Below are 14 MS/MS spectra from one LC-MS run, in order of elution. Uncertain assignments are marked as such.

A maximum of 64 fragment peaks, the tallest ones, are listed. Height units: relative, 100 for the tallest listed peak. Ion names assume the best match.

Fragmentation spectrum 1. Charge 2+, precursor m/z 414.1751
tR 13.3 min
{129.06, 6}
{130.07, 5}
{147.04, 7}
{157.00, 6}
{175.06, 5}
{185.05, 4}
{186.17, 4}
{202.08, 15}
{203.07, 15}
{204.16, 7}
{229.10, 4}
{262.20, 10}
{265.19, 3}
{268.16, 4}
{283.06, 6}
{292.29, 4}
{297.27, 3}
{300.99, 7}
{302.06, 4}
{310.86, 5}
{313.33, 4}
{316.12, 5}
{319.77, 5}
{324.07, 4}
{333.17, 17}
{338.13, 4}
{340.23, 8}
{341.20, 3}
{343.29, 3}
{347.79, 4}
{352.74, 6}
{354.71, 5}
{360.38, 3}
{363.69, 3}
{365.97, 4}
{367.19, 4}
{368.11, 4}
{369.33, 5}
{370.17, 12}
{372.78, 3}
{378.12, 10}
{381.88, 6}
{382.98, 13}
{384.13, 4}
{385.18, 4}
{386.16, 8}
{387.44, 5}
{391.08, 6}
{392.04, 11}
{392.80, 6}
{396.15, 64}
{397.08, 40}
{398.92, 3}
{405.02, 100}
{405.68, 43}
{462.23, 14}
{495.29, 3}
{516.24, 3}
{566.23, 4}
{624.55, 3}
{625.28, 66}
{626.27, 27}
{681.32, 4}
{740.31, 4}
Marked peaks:
- y1-H2O, 129.06
- y1, 147.04
- a2, 175.06
- b2-H2O, 185.05
- b2, 203.07
- y2, 262.20
- y3-NH3, 316.12
- y3, 333.17
- a3, 338.13
- p-H2O²⁺, 405.02
- y4, 462.23
- b4, 495.29
- b5, 566.23
- y5, 625.28
- y5 iso1, 626.27
- b6, 681.32
- y6, 740.31
Suggested sequence: SN[Deamidated]YEADK
Chance of being right: 98%
Other candidates: -
Chemical formula: C34H50N8O16; Precursor mass error: +1.4 ppm; Explained intensity: 43%

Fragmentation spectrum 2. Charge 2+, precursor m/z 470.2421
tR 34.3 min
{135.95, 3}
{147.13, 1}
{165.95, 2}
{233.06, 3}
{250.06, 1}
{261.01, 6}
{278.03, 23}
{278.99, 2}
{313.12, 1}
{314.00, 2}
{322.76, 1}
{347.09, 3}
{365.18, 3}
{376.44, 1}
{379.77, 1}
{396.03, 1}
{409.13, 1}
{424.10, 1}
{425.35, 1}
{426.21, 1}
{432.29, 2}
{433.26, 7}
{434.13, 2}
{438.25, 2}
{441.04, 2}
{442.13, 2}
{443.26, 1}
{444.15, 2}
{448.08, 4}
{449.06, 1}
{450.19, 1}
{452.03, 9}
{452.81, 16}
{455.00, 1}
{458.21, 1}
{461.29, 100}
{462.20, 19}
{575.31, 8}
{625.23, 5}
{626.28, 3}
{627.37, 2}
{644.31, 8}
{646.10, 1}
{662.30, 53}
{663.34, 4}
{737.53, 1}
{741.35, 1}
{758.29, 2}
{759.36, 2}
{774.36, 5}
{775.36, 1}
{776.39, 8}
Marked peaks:
- b2-NH3, 261.01
- b2, 278.03
- b3, 365.18
- p-H2O²⁺, 461.29
- y4, 462.20
- y5, 575.31
- y6-H2O, 644.31
- y6, 662.30
- y6 iso1, 663.34
- y7-H2O, 758.29
Suggested sequence: YNSIDTVK
Chance of being right: 99%
Other candidates: -
Chemical formula: C41H66N10O15; Precursor mass error: -1.3 ppm; Explained intensity: 68%

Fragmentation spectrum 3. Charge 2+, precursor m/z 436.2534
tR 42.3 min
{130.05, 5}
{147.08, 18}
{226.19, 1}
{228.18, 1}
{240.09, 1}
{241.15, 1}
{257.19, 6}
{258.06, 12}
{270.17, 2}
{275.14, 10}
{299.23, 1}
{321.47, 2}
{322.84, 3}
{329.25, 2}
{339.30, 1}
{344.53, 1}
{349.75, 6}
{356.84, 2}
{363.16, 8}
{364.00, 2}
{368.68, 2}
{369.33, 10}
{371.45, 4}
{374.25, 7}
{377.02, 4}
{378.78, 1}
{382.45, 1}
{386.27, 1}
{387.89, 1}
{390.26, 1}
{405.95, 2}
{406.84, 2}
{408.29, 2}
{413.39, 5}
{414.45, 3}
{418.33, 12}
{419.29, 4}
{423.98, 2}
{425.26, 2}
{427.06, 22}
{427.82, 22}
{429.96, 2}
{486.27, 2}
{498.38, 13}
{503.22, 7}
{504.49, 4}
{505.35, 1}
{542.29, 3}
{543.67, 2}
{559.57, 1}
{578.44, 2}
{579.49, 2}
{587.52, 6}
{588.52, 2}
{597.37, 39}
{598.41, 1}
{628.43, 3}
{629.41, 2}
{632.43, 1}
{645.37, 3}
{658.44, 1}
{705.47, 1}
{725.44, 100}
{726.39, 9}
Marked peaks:
- y1-NH3, 130.05
- y1, 147.08
- y2-H2O, 257.19
- y2-NH3, 258.06
- y2, 275.14
- b3, 369.33
- y3, 374.25
- p-H2O²⁺, 427.06
- y4-NH3, 486.27
- b4, 498.38
- y4, 503.22
- b5-H2O, 579.49
- b5, 597.37
- b5 iso1, 598.41
- b6, 725.44
- b6 iso1, 726.39
Suggested sequence: RLVEVQQ
Chance of being right: 98%
Other candidates: -
Chemical formula: C37H66N12O12; Precursor mass error: -0.1 ppm; Explained intensity: 65%

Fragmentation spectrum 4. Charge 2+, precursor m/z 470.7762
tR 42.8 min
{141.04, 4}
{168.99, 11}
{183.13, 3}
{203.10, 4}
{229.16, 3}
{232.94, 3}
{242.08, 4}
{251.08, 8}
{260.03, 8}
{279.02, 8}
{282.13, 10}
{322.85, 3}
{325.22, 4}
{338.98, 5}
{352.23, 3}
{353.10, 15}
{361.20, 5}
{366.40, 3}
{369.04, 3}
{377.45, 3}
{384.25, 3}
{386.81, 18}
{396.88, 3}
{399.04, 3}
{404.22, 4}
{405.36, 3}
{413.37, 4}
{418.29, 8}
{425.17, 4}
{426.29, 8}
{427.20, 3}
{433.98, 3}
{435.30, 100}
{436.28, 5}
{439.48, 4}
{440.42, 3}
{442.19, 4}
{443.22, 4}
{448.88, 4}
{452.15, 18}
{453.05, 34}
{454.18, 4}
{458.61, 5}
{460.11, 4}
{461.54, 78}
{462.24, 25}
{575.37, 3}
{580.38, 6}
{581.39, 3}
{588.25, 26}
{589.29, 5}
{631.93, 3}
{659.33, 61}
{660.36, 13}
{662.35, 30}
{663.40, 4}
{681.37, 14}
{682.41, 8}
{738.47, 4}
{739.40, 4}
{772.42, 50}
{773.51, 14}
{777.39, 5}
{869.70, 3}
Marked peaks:
- a2, 141.04
- b2, 168.99
- y2, 203.10
- y3-H2O, 242.08
- y3, 260.03
- b3, 282.13
- a4, 325.22
- b4, 353.10
- y4, 361.20
- y8²⁺, 386.81
- y9-H2O²⁺, 426.29
- y9²⁺, 435.30
- y5-H2O, 442.19
- y5, 460.11
- p-H2O²⁺, 461.54
- b6, 580.38
- b6 iso1, 581.39
- y6, 588.25
- y6 iso1, 589.29
- y7, 659.33
- y7 iso1, 660.36
- b7, 681.37
- b7 iso1, 682.41
- b8, 738.47
- y8, 772.42
- y8 iso1, 773.51
Suggested sequence: APIAKVTGPS
Chance of being right: 99%
Other candidates: -
Chemical formula: C42H73N11O13; Precursor mass error: -1.2 ppm; Explained intensity: 67%

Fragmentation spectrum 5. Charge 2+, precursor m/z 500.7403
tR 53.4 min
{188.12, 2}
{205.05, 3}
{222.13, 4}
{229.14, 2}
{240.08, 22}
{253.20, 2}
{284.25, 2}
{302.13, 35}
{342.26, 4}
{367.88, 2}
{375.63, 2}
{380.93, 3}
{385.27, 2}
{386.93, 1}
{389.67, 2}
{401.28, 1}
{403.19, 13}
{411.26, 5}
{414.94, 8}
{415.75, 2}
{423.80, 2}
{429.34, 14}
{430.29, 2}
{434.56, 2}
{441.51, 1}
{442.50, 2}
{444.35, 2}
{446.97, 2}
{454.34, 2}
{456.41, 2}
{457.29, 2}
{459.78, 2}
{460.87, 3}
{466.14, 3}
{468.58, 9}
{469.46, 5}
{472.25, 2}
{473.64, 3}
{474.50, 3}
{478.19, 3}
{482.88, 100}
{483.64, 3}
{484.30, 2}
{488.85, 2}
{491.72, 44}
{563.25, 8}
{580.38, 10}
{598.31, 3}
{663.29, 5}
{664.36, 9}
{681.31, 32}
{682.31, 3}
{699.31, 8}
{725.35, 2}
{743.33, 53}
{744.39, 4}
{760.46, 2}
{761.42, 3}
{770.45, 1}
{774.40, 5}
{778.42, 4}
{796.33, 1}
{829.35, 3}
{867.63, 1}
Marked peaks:
- y1, 205.05
- b2-H2O, 240.08
- y2, 302.13
- y3, 403.19
- b4-H2O, 466.14
- p-H2O²⁺, 491.72
- b5-H2O, 580.38
- b5, 598.31
- b6-H2O, 681.31
- b6, 699.31
- y6, 743.33
- y6 iso1, 744.39
- b7-H2O, 778.42
Suggested sequence: EKPENTPW
Chance of being right: 99%
Other candidates: -
Chemical formula: C45H65N11O15; Precursor mass error: -0.1 ppm; Explained intensity: 48%

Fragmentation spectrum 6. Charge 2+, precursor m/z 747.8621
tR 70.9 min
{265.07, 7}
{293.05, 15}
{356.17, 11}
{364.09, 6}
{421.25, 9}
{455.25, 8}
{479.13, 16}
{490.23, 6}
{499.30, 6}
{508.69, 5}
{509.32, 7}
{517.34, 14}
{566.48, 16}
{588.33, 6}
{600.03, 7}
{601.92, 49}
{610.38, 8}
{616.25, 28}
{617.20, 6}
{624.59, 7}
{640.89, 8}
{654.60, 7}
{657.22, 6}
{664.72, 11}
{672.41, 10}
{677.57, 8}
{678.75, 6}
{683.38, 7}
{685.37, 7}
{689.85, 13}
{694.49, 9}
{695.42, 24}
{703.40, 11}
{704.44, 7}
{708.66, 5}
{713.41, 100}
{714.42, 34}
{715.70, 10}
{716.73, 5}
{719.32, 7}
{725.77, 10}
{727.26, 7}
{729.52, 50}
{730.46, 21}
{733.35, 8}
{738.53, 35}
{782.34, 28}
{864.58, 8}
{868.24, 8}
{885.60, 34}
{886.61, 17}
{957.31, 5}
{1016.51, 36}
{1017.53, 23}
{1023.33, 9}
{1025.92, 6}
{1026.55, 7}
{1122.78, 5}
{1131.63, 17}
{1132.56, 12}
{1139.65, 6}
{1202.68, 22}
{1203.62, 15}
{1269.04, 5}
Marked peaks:
- a2, 265.07
- b2, 293.05
- b3, 364.09
- b4, 479.13
- y9²⁺, 508.69
- y10²⁺, 566.48
- y11²⁺, 601.92
- b5, 610.38
- y5, 616.25
- y5 iso1, 617.20
- y6-H2O, 695.42
- y6, 713.41
- y6 iso1, 714.42
- p-H2O²⁺, 738.53
- b7, 782.34
- y8, 885.60
- y8 iso1, 886.61
- y9, 1016.51
- y9 iso1, 1017.53
- y10, 1131.63
- y10 iso1, 1132.56
- y11, 1202.68
- y11 iso1, 1203.62
Suggested sequence: YEAN[Deamidated]MGDPEVLKK
Chance of being right: 98%
Other candidates: -
Chemical formula: C65H103N15O23S; Precursor mass error: +1.6 ppm; Explained intensity: 60%

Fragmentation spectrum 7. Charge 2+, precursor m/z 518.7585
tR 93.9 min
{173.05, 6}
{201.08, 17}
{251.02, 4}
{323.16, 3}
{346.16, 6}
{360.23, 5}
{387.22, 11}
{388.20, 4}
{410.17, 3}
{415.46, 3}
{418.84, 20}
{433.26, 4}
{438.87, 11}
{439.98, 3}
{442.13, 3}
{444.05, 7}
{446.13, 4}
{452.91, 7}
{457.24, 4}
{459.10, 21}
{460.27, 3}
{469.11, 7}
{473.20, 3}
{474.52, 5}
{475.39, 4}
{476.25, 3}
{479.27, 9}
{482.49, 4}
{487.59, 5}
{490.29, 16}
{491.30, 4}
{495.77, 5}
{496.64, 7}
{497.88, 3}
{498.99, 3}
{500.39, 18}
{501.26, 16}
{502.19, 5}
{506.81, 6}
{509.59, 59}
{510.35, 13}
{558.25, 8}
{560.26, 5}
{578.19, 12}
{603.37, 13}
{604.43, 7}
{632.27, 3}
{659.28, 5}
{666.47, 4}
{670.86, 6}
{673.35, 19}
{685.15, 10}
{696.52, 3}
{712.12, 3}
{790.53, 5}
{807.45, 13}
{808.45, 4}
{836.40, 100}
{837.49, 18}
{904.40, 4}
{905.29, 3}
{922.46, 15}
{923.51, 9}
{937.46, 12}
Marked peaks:
- a2, 173.05
- b2, 201.08
- b3-H2O, 346.16
- y3, 360.23
- y7²⁺, 418.84
- y4, 459.10
- y4 iso1, 460.27
- b4, 479.27
- p-H2O²⁺, 509.59
- y5, 558.25
- b5-H2O, 560.26
- b5, 578.19
- b6-H2O, 659.28
- y6, 673.35
- y7, 836.40
- y7 iso1, 837.49
- y8, 937.46
Suggested sequence: VTYDVVFHG
Chance of being right: 99%
Other candidates: -
Chemical formula: C49H69N11O14; Precursor mass error: -0.1 ppm; Explained intensity: 52%

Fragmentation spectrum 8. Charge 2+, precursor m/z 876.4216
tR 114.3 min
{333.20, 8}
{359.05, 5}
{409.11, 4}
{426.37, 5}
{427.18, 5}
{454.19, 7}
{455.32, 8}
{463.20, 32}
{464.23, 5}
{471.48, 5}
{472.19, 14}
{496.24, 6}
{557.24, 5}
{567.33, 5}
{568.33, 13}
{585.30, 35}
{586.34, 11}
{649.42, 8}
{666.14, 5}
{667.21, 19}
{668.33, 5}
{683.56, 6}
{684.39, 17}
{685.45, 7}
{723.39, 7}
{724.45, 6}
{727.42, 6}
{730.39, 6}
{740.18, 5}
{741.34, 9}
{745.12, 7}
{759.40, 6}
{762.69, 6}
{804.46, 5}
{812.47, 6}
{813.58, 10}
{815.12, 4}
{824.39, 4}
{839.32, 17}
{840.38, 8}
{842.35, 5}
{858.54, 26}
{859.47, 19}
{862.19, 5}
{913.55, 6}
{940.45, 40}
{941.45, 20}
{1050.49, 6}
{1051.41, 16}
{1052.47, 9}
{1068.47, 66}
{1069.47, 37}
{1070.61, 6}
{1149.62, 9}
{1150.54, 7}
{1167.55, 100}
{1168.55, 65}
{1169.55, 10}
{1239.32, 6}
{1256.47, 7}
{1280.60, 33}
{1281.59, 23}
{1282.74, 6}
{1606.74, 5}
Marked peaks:
- y3, 333.20
- b3, 359.05
- b4-H2O, 454.19
- b4-NH3, 455.32
- b4, 472.19
- y4, 496.24
- a5, 557.24
- b5-H2O, 567.33
- b5-NH3, 568.33
- b5, 585.30
- b5 iso1, 586.34
- b6-NH3, 667.21
- b6-NH3 iso1, 668.33
- b6, 684.39
- b6 iso1, 685.45
- b7, 812.47
- y7, 839.32
- y7 iso1, 840.38
- b8, 913.55
- y8, 940.45
- y8 iso1, 941.45
- y9-H2O, 1050.49
- y9-NH3, 1051.41
- y9-NH3 iso1, 1052.47
- y9, 1068.47
- y9 iso1, 1069.47
- y10-H2O, 1149.62
- y10, 1167.55
- y10 iso1, 1168.55
- b11, 1256.47
- y11, 1280.60
- y11 iso1, 1281.59
Suggested sequence: NN[Deamidated]ELIVQTDDLYGEK
Chance of being right: 80%
Other candidates: N[Deamidated]NELIVQTDDLYGEK (15%)

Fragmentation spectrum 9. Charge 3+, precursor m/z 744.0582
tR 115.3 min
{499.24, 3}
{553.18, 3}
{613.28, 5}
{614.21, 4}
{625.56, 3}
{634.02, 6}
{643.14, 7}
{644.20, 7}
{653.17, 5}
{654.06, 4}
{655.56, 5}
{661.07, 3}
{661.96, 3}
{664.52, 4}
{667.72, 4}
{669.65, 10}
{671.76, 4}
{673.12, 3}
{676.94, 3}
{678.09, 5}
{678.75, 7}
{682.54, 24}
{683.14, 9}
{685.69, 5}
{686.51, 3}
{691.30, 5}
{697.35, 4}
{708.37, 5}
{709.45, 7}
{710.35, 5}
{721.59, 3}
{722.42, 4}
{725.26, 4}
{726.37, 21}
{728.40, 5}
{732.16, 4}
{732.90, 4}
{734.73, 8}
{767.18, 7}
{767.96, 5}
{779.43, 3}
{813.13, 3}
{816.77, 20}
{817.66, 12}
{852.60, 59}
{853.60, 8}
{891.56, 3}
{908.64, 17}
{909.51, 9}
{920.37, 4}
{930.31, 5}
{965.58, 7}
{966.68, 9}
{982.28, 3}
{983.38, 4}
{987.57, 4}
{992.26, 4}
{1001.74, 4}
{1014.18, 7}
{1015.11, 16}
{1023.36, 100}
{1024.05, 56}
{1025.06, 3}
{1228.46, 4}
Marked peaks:
- y18³⁺, 683.14
- b7, 697.35
- y14²⁺, 816.77
- y15²⁺, 852.60
- y18²⁺, 1023.36
Suggested sequence: AIDNLAVNLSNEN[Deamidated]KKSEIEK
Chance of being right: 35%
Other candidates: AIDNLAVNLSN[Deamidated]ENKKSEIEK (25%); AIDNLAVN[Deamidated]LSNENKKSEIEK (10%)

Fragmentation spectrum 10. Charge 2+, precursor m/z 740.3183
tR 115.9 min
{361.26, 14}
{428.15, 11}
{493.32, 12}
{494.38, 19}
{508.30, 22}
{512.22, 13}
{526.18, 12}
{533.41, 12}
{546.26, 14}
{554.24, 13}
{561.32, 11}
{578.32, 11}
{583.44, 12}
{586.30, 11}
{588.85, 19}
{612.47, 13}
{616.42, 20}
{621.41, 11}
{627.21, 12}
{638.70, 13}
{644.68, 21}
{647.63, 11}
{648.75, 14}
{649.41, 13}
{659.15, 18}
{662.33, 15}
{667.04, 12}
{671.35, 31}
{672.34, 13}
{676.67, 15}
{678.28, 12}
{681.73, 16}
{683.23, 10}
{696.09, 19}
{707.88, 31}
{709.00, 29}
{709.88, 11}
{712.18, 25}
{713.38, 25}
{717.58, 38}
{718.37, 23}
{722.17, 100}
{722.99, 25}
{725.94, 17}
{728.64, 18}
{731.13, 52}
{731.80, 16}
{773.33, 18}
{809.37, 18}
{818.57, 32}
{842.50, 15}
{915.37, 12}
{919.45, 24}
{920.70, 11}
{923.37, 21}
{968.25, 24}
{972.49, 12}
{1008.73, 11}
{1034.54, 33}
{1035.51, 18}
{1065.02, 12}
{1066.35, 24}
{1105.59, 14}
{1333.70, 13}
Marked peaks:
- y3, 361.26
- b5-H2O, 428.15
- y4, 508.30
- b6, 561.32
- b7, 662.33
- y5, 671.35
- y5 iso1, 672.34
- p-H2O²⁺, 731.13
- b8, 809.37
- y6, 818.57
- y7, 919.45
- b9, 972.49
- y8, 1034.54
- y8 iso1, 1035.51
- y9, 1105.59
- b12, 1333.70
Suggested sequence: GSDDADTFYFDVK
Chance of being right: 99%
Other candidates: -
Chemical formula: C66H90N14O25; Precursor mass error: +1.3 ppm; Explained intensity: 27%

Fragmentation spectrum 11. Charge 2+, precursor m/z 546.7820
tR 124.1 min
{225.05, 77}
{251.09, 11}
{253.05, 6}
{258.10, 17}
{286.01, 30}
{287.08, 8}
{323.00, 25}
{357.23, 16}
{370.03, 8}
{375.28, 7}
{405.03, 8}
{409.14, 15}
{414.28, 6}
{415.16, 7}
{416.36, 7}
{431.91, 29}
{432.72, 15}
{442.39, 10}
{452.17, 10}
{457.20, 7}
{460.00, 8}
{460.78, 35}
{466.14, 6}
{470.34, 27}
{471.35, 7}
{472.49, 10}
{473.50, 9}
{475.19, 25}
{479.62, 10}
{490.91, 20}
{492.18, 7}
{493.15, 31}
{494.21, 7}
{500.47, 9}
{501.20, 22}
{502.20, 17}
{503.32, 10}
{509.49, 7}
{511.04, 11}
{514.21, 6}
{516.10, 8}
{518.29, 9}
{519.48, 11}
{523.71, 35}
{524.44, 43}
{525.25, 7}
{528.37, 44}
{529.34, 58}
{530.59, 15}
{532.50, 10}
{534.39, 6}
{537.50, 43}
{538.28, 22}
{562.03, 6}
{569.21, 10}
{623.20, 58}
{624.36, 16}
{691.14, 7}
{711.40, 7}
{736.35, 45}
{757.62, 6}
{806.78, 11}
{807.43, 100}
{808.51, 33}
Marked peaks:
- a3, 258.10
- b3, 286.01
- b4, 357.23
- y3, 409.14
- y8²⁺, 460.78
- b5, 470.34
- b5 iso1, 471.35
- y4, 524.44
- y4 iso1, 525.25
- p-H2O²⁺, 537.50
- b6, 569.21
- y5, 623.20
- y5 iso1, 624.36
- y6, 736.35
- y7, 807.43
- y7 iso1, 808.51
Suggested sequence: DGIALVDFDK
Chance of being right: 99%
Other candidates: -
Chemical formula: C49H77N11O17; Precursor mass error: -0.4 ppm; Explained intensity: 41%

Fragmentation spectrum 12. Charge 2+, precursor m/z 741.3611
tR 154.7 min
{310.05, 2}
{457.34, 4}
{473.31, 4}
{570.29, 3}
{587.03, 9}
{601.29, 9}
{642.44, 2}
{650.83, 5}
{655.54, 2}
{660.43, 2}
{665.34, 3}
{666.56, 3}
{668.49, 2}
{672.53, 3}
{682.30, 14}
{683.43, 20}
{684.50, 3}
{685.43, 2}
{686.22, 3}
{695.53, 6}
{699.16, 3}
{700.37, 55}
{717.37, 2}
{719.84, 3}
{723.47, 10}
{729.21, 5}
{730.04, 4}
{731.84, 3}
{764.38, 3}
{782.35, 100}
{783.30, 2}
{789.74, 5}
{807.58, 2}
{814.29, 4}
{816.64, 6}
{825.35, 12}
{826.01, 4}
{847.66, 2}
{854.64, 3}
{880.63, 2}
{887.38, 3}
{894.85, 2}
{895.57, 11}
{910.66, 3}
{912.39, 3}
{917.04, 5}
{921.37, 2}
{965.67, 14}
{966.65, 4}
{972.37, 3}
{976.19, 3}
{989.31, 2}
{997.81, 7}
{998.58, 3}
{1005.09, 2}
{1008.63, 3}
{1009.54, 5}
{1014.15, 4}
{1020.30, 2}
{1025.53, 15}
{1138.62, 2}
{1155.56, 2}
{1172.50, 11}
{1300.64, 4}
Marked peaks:
- y2, 310.05
- y3, 457.34
- b4, 473.31
- b5, 587.03
- b6-H2O, 682.30
- b6-NH3, 683.43
- b6-NH3 iso1, 684.50
- b6, 700.37
- y6-H2O, 764.38
- y6, 782.35
- y6 iso1, 783.30
- y7, 895.57
- b8, 912.39
- b9-NH3, 1008.63
- y8, 1009.54
- b9, 1025.53
- y9, 1138.62
- b10-NH3, 1155.56
- b10, 1172.50
- b11, 1300.64
Suggested sequence: TEIENLPDLFQY
Chance of being right: 99%
Other candidates: -
Chemical formula: C68H100N14O23; Precursor mass error: -0.6 ppm; Explained intensity: 61%

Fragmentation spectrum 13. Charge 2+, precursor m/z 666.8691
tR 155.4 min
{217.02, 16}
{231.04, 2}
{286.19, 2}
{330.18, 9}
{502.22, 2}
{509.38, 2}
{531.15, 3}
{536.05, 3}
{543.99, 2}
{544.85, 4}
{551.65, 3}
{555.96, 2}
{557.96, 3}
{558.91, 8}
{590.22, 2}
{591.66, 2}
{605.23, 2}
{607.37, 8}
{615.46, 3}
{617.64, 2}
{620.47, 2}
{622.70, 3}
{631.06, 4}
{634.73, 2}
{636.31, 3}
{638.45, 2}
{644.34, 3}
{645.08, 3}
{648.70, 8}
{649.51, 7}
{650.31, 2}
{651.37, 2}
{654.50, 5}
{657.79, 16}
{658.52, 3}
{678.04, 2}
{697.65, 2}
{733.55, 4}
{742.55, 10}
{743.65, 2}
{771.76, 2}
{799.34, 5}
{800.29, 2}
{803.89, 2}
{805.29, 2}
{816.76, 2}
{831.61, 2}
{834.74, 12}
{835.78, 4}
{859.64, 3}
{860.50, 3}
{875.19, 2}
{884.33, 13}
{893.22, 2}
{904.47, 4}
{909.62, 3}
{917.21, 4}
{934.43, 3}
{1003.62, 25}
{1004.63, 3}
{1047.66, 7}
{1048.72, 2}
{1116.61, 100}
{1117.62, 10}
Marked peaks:
- y2, 217.02
- b2, 286.19
- y3, 330.18
- b10²⁺, 607.37
- y6, 615.46
- p-H2O²⁺, 657.79
- b7, 904.47
- y8, 934.43
- b8, 1003.62
- b8 iso1, 1004.63
- y9, 1047.66
- y9 iso1, 1048.72
- b9, 1116.61
- b9 iso1, 1117.62
Suggested sequence: VWIYRGEVLPT
Chance of being right: 99%
Other candidates: -
Chemical formula: C64H97N15O16; Precursor mass error: -0.1 ppm; Explained intensity: 54%

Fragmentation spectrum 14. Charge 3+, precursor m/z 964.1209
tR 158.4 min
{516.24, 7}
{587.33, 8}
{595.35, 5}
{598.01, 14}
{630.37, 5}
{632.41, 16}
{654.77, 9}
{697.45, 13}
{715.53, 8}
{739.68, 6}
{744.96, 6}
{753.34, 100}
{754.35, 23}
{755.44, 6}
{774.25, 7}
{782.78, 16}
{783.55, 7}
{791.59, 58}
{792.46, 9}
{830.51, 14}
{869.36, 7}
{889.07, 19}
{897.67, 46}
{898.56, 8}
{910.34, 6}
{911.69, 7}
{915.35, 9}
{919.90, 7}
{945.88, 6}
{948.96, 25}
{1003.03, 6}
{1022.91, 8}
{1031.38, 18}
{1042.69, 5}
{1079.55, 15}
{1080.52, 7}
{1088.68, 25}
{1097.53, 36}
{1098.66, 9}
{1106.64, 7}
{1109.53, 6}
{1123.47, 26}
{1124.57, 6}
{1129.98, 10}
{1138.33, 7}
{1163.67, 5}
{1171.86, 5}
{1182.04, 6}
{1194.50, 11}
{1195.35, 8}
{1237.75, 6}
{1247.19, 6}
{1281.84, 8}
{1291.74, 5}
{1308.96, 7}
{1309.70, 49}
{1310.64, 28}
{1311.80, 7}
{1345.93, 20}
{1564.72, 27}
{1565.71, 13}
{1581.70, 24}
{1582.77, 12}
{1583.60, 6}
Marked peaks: no assignments
Suggested sequence: no confident match

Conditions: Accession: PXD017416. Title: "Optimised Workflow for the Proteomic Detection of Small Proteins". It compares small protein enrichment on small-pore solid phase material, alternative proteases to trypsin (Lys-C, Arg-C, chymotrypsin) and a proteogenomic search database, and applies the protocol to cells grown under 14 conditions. Experimental condition: organism: Bacillus subtilis; strain: 168 trp+; material: cells; extract: Arg-C digest; method: LTQ Orbitrap Elite, CID. The proteins were cleaved with trypsin. Fragment ions were generated by CID. Expect fragment mass errors of up to 0.5 m/z.